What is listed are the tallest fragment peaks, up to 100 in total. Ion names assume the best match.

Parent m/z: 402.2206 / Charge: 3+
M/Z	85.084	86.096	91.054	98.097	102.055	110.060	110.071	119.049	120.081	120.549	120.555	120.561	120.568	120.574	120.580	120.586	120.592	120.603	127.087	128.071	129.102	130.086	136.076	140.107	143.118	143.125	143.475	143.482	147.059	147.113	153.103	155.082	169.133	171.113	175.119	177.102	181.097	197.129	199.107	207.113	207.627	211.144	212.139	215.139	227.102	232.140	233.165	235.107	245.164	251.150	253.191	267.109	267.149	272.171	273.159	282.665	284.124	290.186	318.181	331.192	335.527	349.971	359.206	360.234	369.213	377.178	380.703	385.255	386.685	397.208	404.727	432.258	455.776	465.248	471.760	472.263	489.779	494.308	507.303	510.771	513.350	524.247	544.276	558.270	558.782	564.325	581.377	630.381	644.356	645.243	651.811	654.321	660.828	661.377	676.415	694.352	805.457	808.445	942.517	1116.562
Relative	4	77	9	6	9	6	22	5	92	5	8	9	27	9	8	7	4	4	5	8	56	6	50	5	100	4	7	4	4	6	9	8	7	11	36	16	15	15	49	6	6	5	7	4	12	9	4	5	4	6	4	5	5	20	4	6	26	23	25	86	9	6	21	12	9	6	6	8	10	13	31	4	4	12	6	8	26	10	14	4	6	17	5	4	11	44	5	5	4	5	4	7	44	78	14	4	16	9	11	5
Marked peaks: 175.119 = y1 +R, 232.140 = y2 +G, 360.234 = y3 +K, 507.303 = y4 +F, 564.325 = y5 +G, 282.665 = y5 2+, 661.377 = y6 +P, 331.192 = y6 2+, 808.445 = y7 +F, 404.727 = y7 2+, 489.779 = y9 2+ +GL, 227.102 = b2 +[+26.0157]-EA, 284.124 = b3 +G, 397.208 = b4 +L, 544.276 = b5 +F, 644.356 = y6-NH3, 128.071 = a1, 199.107 = a2, 369.213 = a4, 127.087 = int PG-CO, 143.118 = int GL-CO, 155.082 = int PG, 171.113 = int GL, 318.181 = int GLF, 86.096 = Imm-L/I, 102.055 = Imm-E, 120.081 = Imm-F
Candidates:
- [+26.0157]-EAGLFPGFKGR (0.90)
Calculated monoisotopic mass: 1203.6400 Da | Bonds covered: 9 of 10 | Source protein: Chromosome condensation protein dpy-27 (dpy-27, P48996) | Protein positions: 616-626 | Stretches of unproven order: E1-A2

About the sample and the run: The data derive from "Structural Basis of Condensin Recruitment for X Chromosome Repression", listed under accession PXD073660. Origin (species): Caenorhabditis elegans. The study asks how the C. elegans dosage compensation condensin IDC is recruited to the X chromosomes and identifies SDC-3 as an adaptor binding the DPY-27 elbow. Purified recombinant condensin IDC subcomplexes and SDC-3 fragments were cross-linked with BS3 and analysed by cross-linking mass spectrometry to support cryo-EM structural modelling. Recorded for this sample: treatment: BS3 cross-linking; dose: 0.5 mM BS3; extract: in-gel trypsin digest of cross-linked bands. enzyme=trypsin. MS instrument: Orbitrap Ascend.